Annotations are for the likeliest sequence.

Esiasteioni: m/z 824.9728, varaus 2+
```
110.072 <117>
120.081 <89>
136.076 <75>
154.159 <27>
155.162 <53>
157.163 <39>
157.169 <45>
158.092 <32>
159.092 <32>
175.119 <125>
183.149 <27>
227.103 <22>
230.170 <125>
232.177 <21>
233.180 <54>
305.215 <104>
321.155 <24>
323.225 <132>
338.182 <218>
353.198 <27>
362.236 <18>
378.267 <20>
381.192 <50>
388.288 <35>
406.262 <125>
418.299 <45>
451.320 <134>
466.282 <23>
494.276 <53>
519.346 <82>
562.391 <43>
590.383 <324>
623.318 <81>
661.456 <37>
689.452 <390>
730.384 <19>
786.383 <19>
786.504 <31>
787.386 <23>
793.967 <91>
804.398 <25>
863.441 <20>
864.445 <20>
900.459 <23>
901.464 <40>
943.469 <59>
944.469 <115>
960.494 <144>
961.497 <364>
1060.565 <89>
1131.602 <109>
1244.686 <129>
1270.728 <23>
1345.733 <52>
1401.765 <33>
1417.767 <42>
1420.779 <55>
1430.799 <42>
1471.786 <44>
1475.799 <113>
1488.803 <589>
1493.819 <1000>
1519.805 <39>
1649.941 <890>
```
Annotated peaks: 689.452 (b4), 590.383 (b3), 338.182 (y2), 960.494 (y7), 406.262 (b1), 175.119 (y1), 305.215 (tag ion), 519.346 (b2), 623.318 (internal PPWIE), 136.076 (imm Y), 943.469 (y7-NH3), 494.276 (internal PPWI), 381.192 (internal PPW), 562.391 (a3), 661.456 (a4), 159.092 (imm W), 158.092 (y1-NH3), 786.504 (b5), 321.155 (y2-NH3), 864.445 (y6 M+1), 863.441 (y6), 378.267 (a1), 786.383 (internal PPWIEY)
Candidate: [TMTpro]-TLAVPPWIEYR
How sure: 0.99
Other candidates: none in contention
Formula: C73[13C]7H122N16[15N]2O19
Share of listed intensity explained: 30%
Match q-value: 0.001
Protein: GDP-fucose protein O-fucosyltransferase 1 (POFUT1, A0A9F2WJH0)
Precursor neutral mass: 1647.931 Da
Order not shown by the fragments: P6-E9

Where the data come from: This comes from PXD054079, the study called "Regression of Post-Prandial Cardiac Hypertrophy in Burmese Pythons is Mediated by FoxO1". Material from Python bivittatus was analysed. Sample details: material: heart ventricle tissue; mixed: pooled feeding timepoints (TMT multiplex). For digestion, trypsin was used. Instrument: Q Exactive HF-X. Fragment m/z values are singly charged equivalents where a charge could be assigned, and as recorded otherwise.